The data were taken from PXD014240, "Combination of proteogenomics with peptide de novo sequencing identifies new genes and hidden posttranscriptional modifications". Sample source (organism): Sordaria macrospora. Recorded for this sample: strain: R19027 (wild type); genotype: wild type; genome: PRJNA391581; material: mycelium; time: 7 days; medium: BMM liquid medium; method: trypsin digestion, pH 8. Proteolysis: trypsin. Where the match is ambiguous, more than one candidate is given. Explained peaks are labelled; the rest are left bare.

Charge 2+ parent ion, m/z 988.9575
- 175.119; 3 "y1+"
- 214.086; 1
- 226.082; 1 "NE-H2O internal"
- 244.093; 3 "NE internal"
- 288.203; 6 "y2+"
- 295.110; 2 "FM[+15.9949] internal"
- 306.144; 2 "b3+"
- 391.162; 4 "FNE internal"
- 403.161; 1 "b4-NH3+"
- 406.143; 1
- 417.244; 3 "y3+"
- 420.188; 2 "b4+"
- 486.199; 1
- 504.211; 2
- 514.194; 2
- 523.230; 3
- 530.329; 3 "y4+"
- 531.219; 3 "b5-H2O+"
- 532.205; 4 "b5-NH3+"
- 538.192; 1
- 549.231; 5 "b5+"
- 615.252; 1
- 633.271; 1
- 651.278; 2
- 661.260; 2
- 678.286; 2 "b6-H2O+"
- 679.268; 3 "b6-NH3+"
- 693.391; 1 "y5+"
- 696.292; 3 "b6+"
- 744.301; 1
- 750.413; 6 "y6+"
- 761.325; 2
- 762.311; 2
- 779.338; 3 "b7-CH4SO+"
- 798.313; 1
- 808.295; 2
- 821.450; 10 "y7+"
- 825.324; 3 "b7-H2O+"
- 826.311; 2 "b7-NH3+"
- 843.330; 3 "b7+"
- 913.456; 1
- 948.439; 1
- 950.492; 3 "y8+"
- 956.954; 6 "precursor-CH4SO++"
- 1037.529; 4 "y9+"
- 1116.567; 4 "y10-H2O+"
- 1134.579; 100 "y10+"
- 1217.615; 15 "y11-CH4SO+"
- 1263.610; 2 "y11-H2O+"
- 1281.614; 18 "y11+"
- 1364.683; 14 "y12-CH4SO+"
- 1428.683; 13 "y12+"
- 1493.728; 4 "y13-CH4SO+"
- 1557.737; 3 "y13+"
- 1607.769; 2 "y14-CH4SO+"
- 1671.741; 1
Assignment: TGFNEFM[+15.9949]PSEAGYLELR
Match probability: 99%
Mods: oxidation on M7
Formula: C88H129N21O29S
Precursor error: +0.9 ppm
Share of listed intensity explained: 90%
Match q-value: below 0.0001
Protein match: P-loop containing nucleoside triphosphate hydrolase protein (SMACR_08099, A0A8S8ZKT5)
Location: 168-184